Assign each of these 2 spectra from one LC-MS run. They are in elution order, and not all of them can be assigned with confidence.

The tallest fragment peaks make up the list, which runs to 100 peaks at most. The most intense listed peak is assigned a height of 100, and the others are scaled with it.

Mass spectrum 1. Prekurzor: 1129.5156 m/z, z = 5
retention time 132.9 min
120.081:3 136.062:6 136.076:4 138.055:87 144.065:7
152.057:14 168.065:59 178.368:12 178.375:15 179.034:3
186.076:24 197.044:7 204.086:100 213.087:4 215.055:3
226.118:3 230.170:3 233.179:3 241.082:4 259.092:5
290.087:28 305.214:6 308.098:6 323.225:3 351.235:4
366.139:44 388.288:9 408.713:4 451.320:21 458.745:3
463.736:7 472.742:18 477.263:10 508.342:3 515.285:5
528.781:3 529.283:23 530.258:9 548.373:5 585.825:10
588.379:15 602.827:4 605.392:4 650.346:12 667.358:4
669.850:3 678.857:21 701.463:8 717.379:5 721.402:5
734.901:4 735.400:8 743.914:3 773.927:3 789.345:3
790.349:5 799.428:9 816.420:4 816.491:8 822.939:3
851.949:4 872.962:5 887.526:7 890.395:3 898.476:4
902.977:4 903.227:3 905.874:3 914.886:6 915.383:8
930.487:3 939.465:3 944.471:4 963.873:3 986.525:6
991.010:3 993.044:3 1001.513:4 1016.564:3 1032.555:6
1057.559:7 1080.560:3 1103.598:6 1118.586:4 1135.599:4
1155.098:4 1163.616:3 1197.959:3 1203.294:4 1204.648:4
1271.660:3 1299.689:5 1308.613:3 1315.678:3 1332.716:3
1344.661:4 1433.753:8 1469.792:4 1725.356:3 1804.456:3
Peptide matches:
  [+304.2071]-GDTHTQILEGLQFN[+2236.7623]LTQTSEADIHK[+304.2071] selected as M+2 (0.90)
Chemical formula: C220[13C]14H376N42[15N]4O112
Precursor neutral mass: 5642.542 Da (M+2 peak)
Peak labels: 451.320 [y(1) +K[+304.2071]] | 588.379 [y(2) +H] | 701.463 [y(3) +I] | 351.235 [y(3)++] | 816.491 [y(4) +D] | 887.526 [y(5) +A] | 1016.564 [y(6) +E] | 1103.598 [y(7) +S] | 1204.648 [y(8) +T] | 602.827 [y(8)++] | 1332.716 [y(9) +Q] | 1433.753 [y(10) +T] | 717.379 [y(10)++] | 773.927 [y(11)++ +L] | 477.263 [b(2) +[+304.2071]-GD] | 816.420 [b(5) +THT] | 408.713 [b(5)++] | 944.471 [b(6) +Q] | 472.742 [b(6)++] | 1057.559 [b(7) +I] | 529.283 [b(7)++] | 585.825 [b(8)++ +L] | 1299.689 [b(9) +E] | 650.346 [b(9)++] | 678.857 [b(10)++ +G] | 1469.792 [b(11) +L] | 735.400 [b(11)++] | 799.428 [b(12)++ +Q] | 872.962 [b(13)++ +F] | 986.525 [b(15)++ +NL] | 1315.678 [y(9)-NH3] | 463.736 [b(6)-H2O++] | 669.850 [b(10)-H2O++] | 138.055 [HexNAc fragment] | 144.065 [HexNAc fragment] | 168.065 [HexNAc-2H2O] | 186.076 [HexNAc-H2O] | 204.086 [HexNAc] | 290.087 [NeuGc-H2O] | 308.098 [NeuGc] | 366.139 [HexHexNAc] | 851.949 [Y0++++] | 1135.599 [Y0+++] | 1203.294 [Y1+++] | 120.081 [immonium F] | 305.214 [cleaved tag]

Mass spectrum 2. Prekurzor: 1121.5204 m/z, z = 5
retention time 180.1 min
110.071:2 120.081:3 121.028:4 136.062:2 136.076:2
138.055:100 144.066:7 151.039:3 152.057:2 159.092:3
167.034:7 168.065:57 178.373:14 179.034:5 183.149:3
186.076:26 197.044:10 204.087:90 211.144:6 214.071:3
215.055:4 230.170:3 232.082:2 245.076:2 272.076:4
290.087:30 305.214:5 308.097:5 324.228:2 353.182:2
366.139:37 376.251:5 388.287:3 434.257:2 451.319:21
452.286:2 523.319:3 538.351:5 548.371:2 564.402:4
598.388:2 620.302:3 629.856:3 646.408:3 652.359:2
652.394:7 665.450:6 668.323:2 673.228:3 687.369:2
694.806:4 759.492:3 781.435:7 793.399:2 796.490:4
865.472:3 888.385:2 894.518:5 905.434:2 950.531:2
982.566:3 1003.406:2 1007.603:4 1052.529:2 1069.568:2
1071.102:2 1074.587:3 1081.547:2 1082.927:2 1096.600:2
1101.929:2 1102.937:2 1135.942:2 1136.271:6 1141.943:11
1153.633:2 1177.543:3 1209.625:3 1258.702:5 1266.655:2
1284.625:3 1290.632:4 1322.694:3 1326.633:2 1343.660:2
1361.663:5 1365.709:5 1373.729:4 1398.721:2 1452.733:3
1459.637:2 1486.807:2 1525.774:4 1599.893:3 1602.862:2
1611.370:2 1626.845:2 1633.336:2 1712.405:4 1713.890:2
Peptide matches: unidentified
Precursor neutral mass: 5602.566 Da

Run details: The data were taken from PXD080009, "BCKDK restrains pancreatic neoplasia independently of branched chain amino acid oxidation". The sample analysed here came from Mus musculus. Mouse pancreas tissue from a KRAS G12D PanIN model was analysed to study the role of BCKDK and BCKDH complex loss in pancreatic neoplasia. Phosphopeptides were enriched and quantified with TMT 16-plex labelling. Recorded for this sample: material: pancreas tissue; extract: phosphopeptide enrichment (Fe-NTA). Enzyme: trypsin. Acquisition: HCD on Orbitrap Fusion Lumos.